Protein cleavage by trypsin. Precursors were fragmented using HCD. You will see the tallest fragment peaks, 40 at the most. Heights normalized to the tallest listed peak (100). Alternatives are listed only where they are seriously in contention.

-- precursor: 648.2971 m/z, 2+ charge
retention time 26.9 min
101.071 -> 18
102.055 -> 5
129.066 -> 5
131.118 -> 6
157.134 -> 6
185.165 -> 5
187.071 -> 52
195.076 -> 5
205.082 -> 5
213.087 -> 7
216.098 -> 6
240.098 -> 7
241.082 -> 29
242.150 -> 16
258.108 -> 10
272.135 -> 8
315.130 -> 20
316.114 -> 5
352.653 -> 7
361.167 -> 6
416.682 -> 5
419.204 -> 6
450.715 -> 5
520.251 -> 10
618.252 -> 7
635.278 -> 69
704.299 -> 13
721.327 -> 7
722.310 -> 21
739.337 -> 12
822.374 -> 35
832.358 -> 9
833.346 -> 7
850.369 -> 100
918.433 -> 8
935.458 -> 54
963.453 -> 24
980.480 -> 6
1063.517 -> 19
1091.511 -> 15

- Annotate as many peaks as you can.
  101.071 is immonium Q, 102.055 is immonium E, 187.071 is y2-H2O, 205.082 is y2, 216.098 is int SQ, 240.098 is int QE-H2O, 242.150 is int QL, 258.108 is int QE, 272.135 is b2, 315.130 is y3-H2O, 316.114 is y3-NH3, 352.653 is b6-H2O++, 416.682 is b7-H2O++, 419.204 is b3, 520.251 is b4, 618.252 is b5-NH3, 635.278 is b5, 704.299 is b6-H2O, 722.310 is b6, 822.374 is a7, 832.358 is b7-H2O, 833.346 is b7-NH3, 850.369 is b7, 935.458 is a8, 963.453 is b8, 1063.517 is a9, 1091.511 is b9

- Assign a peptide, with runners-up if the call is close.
  RDFTDSQLQEG
Estimated probability: 0.99

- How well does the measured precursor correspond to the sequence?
  The calculated m/z equals 648.2968; accordingly, the error equals +0.5 ppm.

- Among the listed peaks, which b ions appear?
  b2, b3, b4, b5, b6, b7, b8 and b9.

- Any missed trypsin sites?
  The peptide has 1, after R1.

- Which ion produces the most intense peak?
  m/z 850.369, ion b7, the first 7 residues (RDFTDSQ), charge 1+.